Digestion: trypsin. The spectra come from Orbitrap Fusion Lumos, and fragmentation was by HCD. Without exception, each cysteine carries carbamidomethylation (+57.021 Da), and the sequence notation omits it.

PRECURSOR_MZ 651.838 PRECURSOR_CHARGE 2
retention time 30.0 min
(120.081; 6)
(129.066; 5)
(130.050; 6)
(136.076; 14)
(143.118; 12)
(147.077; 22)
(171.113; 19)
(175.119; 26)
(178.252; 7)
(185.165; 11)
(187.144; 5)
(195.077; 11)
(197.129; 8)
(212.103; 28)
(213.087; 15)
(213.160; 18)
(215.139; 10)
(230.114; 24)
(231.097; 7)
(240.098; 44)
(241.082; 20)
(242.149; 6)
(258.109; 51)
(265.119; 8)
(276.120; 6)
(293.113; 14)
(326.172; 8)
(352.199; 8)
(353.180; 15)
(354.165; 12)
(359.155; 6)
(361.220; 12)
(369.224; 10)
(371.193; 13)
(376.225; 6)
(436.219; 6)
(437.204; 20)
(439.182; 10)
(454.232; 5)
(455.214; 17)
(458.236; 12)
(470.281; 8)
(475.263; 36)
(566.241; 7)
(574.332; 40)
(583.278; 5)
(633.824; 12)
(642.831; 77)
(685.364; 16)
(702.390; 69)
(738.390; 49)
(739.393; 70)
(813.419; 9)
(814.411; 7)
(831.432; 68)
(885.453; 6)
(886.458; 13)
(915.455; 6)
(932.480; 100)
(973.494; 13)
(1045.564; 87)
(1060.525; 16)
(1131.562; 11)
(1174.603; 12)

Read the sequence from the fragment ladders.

For precursor m/z 651.838 and charge 2+: neutral mass 1301.661 Da.

y ions, from the C-terminus, starting at water plus a proton (19.018):
y1 175.119: +156.101 = R
y3 361.220: +186.101 = possibly S + V (order not shown)
y4 475.263: +114.043 = N
y5 574.332: +99.069 = V
y6 702.390: +128.058 = Q
y7 831.432: +129.042 = E
y8 932.480: +101.048 = T
y9 1045.564: +113.084 = L/I
y10 1174.603: +129.039 = E
Beyond the last y ion, up to the whole peptide (MH+): 128.07 = Q

b series, reading in from the N-terminus, initial value a proton (1.007):
b2 258.109: +257.102 = possibly A + W, or C(+57.02) + P, or E + Q (order not shown)
b3 371.193: +113.084 = L/I

Reading, N- to C-terminus: QELTEQVN[186.101 Da]R (unresolved stretches are given as masses). Each L may be isoleucine.

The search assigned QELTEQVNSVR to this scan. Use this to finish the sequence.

Gap 186.101 -> SV (186.100)
Its calculated mass is 1301.658 Da, and the precursor gives 1301.661.

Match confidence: firm, 99%
Peak labels:
175.119: y1
361.220: y3
475.263: y4
574.332: y5
702.390: y6
831.432: y7
932.480: y8
1045.564: y9
1174.603: y10
258.109: b2
371.193: b3
458.236: y4-17
685.364: y6-17
813.419: y7-18
814.411: y7-17
915.455: y8-17
240.098: b2-18
241.082: b2-17
353.180: b3-18
354.165: b3-17
454.232: b4-18
455.214: b4-17
583.278: b5-18
230.114: a2
642.831: prec-18(2+)
187.144: int LT-28
197.129: int LT-18
213.087: int TE-18
215.139: int LT
231.097: int TE
359.155: int TEQ
Likely also present: VAASSFPGSQPPR, charge 2, m/z 650.84; its peaks: b2 171.113, b3 242.149, y3 369.224, y7 738.390, y8 885.453